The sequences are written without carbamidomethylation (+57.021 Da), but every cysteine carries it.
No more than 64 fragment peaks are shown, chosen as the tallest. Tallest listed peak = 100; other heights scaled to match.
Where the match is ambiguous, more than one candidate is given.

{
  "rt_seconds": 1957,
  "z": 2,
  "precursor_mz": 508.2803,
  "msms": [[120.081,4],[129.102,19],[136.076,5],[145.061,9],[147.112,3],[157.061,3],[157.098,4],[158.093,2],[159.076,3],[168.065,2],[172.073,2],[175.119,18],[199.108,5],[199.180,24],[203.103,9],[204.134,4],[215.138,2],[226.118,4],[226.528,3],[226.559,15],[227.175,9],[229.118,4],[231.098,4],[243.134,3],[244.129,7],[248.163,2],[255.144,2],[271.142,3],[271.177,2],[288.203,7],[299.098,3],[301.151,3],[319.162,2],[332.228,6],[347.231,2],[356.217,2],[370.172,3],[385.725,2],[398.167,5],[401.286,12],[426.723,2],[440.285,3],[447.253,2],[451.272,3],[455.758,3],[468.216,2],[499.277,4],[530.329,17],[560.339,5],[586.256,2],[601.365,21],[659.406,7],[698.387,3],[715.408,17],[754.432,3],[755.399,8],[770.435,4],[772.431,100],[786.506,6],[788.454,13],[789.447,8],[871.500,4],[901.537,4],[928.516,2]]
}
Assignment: SGVGNAELLR [99%]
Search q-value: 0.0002; Residues whose order the peaks leave open: none
Ions assigned:
m/z 175.119: y_1 +R
m/z 288.203: y_2 +L
m/z 401.286: y_3 +L
m/z 530.329: y_4 +E
m/z 601.365: y_5 +A
m/z 715.408: y_6 +N
m/z 772.431: y_7 +G
m/z 871.500: y_8 +V
m/z 928.516: y_9 +G
m/z 145.061: b_2 +SG
m/z 244.129: b_3 +V
m/z 301.151: b_4 +G
m/z 158.093: y_1-NH3
m/z 271.177: y_2-NH3
m/z 698.387: y_6-NH3
m/z 755.399: y_7-NH3
m/z 455.758: y_9-H2O++
m/z 226.118: b_3-H2O
m/z 398.167: b_5-NH3
m/z 468.216: b_6-H2O
m/z 499.277: prec-H2O++
m/z 129.102: internal GV-CO
m/z 157.098: internal GV
m/z 172.073: internal GN
m/z 215.138: internal EL-CO
m/z 243.134: internal EL
m/z 271.142: internal VGN
Another precursor seems to contribute: LLEVLDKGK, 2+, precursor 507.81. Ions: y_1 147.112, y_2 204.134, b_2 227.175, y_3 332.228, b_3 356.217, y_4 447.253, y_5 560.339, y_6 659.406, y_7 788.454, y_8 901.537

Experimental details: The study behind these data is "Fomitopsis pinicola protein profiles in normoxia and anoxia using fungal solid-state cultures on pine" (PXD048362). Material from Fomitopsis pinicola was analysed. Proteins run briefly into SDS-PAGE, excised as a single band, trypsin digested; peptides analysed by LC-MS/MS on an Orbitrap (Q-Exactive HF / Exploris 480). Proteins were cut into peptides with trypsin. MS used: Orbitrap Exploris 480.